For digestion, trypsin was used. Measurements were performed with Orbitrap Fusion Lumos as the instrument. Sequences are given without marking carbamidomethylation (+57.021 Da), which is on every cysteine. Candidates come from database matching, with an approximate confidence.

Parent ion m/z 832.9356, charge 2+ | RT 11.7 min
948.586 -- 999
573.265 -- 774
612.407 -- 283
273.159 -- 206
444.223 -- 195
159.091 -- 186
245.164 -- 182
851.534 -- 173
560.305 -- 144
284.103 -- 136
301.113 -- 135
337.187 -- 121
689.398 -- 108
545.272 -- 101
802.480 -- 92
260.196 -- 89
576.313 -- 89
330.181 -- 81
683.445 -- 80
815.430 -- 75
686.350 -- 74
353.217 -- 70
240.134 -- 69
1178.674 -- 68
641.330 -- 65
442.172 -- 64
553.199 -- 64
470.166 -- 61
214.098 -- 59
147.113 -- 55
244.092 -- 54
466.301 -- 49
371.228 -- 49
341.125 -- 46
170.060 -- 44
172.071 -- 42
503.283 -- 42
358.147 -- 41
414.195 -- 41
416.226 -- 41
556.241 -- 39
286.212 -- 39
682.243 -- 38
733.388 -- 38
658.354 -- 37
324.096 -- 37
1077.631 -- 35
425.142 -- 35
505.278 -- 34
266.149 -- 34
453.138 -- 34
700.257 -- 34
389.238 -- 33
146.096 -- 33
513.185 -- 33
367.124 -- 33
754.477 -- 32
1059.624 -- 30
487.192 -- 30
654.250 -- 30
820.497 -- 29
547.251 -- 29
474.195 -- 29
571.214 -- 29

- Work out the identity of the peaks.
  y1	147.113
immonium W	159.091
int. PAA	240.134
y2	260.196
int. PPA	266.149
b2-17	284.103
int. NGE	301.113
int. PPAA	337.187
b3-17	341.125
int. PAAL	353.217
b3	358.147
int. PAALL	466.301
b4-17	470.166
b4	487.192
int. PPAAPA	505.278
b5-17	571.214
y6	612.407
y7	683.445
b6-17	700.257
y8	754.477
y9	851.534
y10	948.586
y11-18	1059.624
y11	1077.631
y12	1178.674

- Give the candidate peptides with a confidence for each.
  WNGETEPPAAPAALLK (0.99)